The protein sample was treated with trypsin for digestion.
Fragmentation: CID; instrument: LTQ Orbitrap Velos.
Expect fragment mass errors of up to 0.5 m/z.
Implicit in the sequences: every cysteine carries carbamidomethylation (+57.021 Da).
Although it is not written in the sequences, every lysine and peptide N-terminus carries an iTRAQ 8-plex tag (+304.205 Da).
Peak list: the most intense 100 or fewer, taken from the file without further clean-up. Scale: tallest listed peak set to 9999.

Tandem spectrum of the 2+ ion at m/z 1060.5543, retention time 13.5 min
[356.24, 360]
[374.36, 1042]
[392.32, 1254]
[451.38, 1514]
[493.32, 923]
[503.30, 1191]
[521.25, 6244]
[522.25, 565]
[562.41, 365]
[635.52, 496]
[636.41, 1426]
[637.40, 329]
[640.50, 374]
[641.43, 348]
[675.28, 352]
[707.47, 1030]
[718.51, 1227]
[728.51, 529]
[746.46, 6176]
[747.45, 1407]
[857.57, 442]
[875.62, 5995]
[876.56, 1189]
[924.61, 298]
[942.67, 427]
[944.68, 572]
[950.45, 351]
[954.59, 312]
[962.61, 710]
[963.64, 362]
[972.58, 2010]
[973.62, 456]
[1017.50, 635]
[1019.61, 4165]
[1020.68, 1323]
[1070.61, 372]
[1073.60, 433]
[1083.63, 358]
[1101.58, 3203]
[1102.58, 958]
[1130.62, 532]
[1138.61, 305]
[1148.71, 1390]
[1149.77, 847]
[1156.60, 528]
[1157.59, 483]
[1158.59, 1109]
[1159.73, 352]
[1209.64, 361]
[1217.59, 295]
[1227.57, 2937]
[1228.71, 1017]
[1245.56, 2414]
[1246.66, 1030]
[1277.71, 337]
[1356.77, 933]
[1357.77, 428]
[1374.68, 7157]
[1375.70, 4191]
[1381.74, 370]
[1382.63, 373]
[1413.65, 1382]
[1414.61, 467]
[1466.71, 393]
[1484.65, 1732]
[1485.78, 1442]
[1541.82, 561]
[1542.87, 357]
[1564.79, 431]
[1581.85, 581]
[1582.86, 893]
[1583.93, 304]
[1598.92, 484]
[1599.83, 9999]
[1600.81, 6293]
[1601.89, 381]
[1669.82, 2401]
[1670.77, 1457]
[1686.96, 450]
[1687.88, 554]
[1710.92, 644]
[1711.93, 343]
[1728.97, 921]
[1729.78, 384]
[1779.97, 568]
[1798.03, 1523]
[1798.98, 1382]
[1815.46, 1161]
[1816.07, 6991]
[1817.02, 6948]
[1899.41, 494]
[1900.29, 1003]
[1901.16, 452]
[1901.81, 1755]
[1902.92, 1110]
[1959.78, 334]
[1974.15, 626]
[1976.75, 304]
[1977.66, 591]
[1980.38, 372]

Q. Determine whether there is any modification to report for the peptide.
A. No reportable modification.

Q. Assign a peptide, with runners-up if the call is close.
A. SEPQPEEGSPAAGQK - near certain

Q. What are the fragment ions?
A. 392.32 b1 | 451.38 y1 | 493.32 a2 | 503.30 b2-18 | 521.25 b2 | 522.25 b2 M+1 | 562.41 y2-17 | 636.41 y3 | 637.40 y3 M+1 | 707.47 y4 | 718.51 a4 | 728.51 b4-18 | 746.46 b4 | 747.45 b4 M+1 | 857.57 y6-18 | 875.62 y6 | 876.56 y6 M+1 | 954.59 b6-18 | 962.61 y7 | 963.64 y7 M+1 | 972.58 b6 | 973.62 b6 M+1 | 1019.61 y8 | 1020.68 y8 M+1 | 1073.60 a7 | 1083.63 b7-18 | 1101.58 b7 | 1102.58 b7 M+1 | 1148.71 y9 | 1149.77 y9 M+1 | 1158.59 b8 | 1159.73 b8 M+1 | 1217.59 a9 | 1227.57 b9-18 | 1228.71 b9-18 M+1 | 1245.56 b9 | 1246.66 b9 M+1 | 1277.71 y10 | 1356.77 y11-18 | 1374.68 y11 | 1375.70 y11 M+1 | 1413.65 b11 | 1414.61 b11 M+1 | 1466.71 b12-18 | 1484.65 b12 | 1541.82 b13 | 1542.87 b13 M+1 | 1581.85 y13-18 | 1582.86 y13-17 | 1583.93 y13-17 M+1 | 1599.83 y13 | 1600.81 y13 M+1 | 1669.82 b14 | 1670.77 b14 M+1 | 1710.92 y14-18 | 1728.97 y14 | 1729.78 y14 M+1

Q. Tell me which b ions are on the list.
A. b1, b2, b4, b6, b7, b8, b9, b11, b12, b13 and b14.

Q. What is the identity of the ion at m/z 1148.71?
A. m/z 1148.71 is identified as y9, representing the last 9 residues (EGSPAAGQK), charge 1+.

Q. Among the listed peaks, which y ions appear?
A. y1, y3, y4, y6, y7, y8, y9, y10, y11, y13 and y14.

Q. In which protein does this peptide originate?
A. DNA (cytosine-5)-methyltransferase 3A (Dnmt3a, Q1LZ53, Rattus norvegicus), residues 94 to 108.